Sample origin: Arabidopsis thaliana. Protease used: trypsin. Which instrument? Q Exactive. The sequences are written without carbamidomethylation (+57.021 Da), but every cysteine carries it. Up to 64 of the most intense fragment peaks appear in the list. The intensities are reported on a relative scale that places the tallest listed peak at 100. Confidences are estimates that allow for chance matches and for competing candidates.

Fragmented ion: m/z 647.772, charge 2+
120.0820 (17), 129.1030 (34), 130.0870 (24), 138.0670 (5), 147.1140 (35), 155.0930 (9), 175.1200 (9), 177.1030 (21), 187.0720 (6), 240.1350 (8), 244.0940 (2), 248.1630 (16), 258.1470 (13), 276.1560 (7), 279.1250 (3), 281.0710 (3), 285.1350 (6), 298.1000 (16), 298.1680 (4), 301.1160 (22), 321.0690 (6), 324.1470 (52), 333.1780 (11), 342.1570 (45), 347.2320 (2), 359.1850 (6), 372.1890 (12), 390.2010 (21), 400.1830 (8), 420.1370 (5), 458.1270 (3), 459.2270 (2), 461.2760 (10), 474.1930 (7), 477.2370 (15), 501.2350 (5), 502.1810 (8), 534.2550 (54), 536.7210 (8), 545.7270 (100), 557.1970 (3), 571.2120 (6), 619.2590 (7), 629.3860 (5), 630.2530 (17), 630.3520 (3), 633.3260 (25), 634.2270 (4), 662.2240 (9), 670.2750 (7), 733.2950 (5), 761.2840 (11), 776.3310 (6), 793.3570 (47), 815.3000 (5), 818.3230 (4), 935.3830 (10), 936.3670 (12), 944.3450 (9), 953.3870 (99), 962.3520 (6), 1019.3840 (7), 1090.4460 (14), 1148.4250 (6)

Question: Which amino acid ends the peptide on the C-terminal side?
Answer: K (lysine).

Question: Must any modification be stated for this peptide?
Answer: Negative.

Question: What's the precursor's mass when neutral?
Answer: A neutral mass of 1293.529 Da follows from (m/z − 1.00728) × 2.

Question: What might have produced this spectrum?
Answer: GFHCCVGSGGEK [99%]

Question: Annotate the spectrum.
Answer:
* 545.7270 = y10²⁺
* 953.3870 = y9
* 534.2550 = y6
* 324.1470 = b3-H2O
* 793.3570 = y8
* 342.1570 = b3
* 147.1140 = y1
* 129.1030 = y1-H2O
* 633.3260 = y7
* 130.0870 = y1-NH3
* 390.2010 = y4
* 177.1030 = a2
* 120.0820 = immonium F
* 298.1000 = int HC
* 477.2370 = y5
* 1090.4460 = y10
* 258.1470 = y2-H2O
* 936.3670 = y9-NH3
* 372.1890 = y4-H2O
* 333.1780 = y3
* 761.2840 = b6
* 935.3830 = y9-H2O
* 662.2240 = b5
* 944.3450 = b9-H2O
* 502.1810 = b4
* 536.7210 = y10-H2O²⁺
* 1019.3840 = b10
* 619.2590 = y11²⁺
* 474.1930 = a4
* 276.1560 = y2
* 776.3310 = y8-NH3
* 1148.4250 = b11
* 962.3520 = b9
* 321.0690 = int CC
* 285.1350 = int FH
* 187.0720 = int GE
* 420.1370 = int CCV
* 733.2950 = a6
* 818.3230 = b7
* 634.2270 = a5
* 557.1970 = int HCCV
* 458.1270 = int HCC
* 459.2270 = y5-H2O
* 244.0940 = int GGE

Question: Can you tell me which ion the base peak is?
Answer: m/z: 545.7270 | Ion: y10²⁺ | Description: the last 10 residues (HCCVGSGGEK), charge 2+